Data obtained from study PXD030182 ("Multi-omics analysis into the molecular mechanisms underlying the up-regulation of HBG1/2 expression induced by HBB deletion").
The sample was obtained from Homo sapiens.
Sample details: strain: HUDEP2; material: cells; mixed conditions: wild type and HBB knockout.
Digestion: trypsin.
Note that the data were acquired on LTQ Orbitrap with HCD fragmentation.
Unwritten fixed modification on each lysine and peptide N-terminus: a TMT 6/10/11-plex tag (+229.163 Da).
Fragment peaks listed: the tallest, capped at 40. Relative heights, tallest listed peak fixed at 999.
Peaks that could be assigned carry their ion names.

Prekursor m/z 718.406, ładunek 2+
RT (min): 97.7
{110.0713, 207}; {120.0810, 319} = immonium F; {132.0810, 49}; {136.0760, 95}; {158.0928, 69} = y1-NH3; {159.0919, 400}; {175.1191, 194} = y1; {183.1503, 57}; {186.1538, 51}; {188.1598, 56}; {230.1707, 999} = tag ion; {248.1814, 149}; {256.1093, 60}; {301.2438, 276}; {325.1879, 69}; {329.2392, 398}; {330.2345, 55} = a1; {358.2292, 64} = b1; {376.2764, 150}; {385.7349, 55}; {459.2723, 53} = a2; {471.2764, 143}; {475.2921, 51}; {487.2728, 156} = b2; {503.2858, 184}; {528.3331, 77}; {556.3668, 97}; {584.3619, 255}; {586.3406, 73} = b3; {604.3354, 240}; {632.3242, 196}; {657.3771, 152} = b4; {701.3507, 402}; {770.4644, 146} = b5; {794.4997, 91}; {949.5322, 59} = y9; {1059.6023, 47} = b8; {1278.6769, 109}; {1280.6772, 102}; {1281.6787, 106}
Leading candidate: QEVALFAAAMR
Certainty: fairly confident
Mods: only the fixed ones
Formula: C61[13C]4H107N16[15N]O17S
Matched intensity: 37%
Taxon: Homo sapiens